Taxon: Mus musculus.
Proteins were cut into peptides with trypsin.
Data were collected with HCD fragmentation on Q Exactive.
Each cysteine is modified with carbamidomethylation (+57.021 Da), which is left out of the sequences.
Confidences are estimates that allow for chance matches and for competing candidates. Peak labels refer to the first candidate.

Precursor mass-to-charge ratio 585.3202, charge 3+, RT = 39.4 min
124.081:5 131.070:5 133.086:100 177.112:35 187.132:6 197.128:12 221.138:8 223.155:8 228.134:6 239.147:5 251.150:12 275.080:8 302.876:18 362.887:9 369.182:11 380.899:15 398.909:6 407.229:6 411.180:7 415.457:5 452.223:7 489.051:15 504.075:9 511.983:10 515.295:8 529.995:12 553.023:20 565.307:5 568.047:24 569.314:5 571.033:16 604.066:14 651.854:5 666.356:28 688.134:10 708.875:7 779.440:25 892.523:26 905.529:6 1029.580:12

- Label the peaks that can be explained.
  y3 +YNR = 452.223; y4 +L = 565.307; y5 +T = 666.356; y6 +I = 779.440; y7 +I = 892.523; y8 +H = 1029.580; y8²⁺ = 515.295; y11²⁺ +NCL = 708.875; a2 = 197.128; internal CLH = 411.180

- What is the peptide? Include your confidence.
  [Gln->pyro-Glu]-QLLNCLHIITLYNR
Match confidence: 99%
Close rivals: none found

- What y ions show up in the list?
  y3, y4, y5, y6, y7, y8 and y11.